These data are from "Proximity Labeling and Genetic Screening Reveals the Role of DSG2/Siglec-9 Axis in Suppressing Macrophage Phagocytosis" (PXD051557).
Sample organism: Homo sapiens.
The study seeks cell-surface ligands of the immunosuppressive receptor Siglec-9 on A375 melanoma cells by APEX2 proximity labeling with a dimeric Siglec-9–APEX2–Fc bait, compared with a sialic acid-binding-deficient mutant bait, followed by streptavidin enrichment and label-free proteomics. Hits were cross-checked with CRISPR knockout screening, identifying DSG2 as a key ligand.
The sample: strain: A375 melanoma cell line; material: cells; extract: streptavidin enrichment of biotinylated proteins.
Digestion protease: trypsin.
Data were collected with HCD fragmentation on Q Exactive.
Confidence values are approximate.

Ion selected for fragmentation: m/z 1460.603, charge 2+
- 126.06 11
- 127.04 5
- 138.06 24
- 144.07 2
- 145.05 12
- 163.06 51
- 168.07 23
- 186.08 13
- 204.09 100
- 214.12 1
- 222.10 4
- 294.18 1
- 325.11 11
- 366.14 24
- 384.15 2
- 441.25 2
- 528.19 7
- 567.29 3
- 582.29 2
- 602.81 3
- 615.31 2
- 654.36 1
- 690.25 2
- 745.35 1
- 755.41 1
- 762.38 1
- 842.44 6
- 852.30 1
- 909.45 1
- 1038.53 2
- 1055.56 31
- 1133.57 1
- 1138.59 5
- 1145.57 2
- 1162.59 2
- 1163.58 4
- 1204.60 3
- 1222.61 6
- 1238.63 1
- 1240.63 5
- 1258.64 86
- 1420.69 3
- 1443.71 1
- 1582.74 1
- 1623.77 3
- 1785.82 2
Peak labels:
294.18  y2+
441.25  y3+
654.36  y5+
755.41  y6+
842.44  y7+
214.12  b2+
615.31  b6+
762.38  b7+
909.45  b8+
745.35  b7-NH3+
138.06  ox HexNAc fragment
144.07  ox HexNAc fragment
168.07  ox HexNAc-2H2O
186.08  ox HexNAc-H2O
204.09  ox HexNAc
366.14  ox HexHexNAc
528.19  ox Hex2HexNAc
1055.56  Y0+
1258.64  Y1+
1623.77  Y3+
1785.82  Y4+
Assignment: N[+1864.6342]VSTNVFFK [fairly high, 90%]
PTMs: an N-glycan of composition HexNAc2Hex9 on N1
Theoretical neutral mass: 2919.1789 Da
Explained intensity: 69%
Bonds covered: 6 of 8
Order not fixed by the main ion series: N1-V2, N5-V6